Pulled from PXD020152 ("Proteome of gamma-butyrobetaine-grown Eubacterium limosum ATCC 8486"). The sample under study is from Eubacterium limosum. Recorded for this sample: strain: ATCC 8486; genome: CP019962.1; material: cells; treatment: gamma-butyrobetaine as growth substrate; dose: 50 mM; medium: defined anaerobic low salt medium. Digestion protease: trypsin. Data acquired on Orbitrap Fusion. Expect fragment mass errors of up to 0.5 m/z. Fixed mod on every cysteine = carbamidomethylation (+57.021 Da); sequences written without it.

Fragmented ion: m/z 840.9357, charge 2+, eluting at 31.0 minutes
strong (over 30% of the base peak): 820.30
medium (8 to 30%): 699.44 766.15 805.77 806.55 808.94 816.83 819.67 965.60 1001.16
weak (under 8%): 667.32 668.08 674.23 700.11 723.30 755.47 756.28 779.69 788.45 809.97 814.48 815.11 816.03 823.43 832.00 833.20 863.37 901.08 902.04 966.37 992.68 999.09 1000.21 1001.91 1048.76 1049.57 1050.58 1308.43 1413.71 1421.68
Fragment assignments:
766.15: y(6)
823.43: y(7)
1421.68: y(12)
832.00: parent-H2O^2
Matches:
1) MKIENELGYIDISR, probability 90%
Calculated mass: 1679.8553 Da; Mass error: +0.9 ppm; Share of listed intensity explained: 8%; Cleavages seen: 3 of 13; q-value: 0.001; From protein: Alkaline-shock protein (B2M23_10070, A0AAC9W3B1); Protein's organism: Eubacterium limosum; Measured neutral mass: 1679.857 Da; Residues the ladder does not order: M1-K2, I3-L7, Y9-R14